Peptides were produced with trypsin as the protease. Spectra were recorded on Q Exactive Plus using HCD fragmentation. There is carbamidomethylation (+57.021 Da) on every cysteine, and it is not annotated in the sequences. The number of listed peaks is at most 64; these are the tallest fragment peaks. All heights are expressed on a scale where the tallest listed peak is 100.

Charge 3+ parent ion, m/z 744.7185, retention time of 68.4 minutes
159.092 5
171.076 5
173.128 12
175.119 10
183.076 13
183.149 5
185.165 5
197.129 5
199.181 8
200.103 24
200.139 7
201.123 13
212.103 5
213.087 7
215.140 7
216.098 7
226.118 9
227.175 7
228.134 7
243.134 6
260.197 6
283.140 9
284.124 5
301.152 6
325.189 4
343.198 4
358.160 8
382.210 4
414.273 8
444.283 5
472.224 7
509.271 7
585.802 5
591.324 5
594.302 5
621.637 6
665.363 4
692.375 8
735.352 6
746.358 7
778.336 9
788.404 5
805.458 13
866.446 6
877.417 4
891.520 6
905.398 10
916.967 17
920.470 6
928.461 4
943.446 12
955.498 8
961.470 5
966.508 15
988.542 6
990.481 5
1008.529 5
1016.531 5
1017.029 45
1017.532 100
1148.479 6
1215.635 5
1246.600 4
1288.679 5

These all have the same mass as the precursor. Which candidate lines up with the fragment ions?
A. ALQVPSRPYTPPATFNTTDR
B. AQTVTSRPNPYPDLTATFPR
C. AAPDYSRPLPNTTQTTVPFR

Option B: AQTVTSRPNPYPDLTATFPR.

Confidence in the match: confident
Fragment matches: internal TV-CO (173.128); y1 (175.119); b2-NH3 (183.076); internal LT-H2O (197.129); b2 (200.103); internal TV (201.123); internal PN (212.103); internal PD (213.087); internal LT (215.140); b3-H2O (283.140); b3-NH3 (284.124); b3 (301.152); b4-H2O (382.210); internal PNPY (472.224); y9^2 (509.271); y5 (591.324); y6 (692.375); y7 (805.458); y15^2 (866.446); y16^2 (916.967); y8 (920.470); b9 (955.498); y17^2 (966.508); y18-NH3^2 (1008.529); y18^2 (1017.029); y9 (1017.532); b11 (1215.635)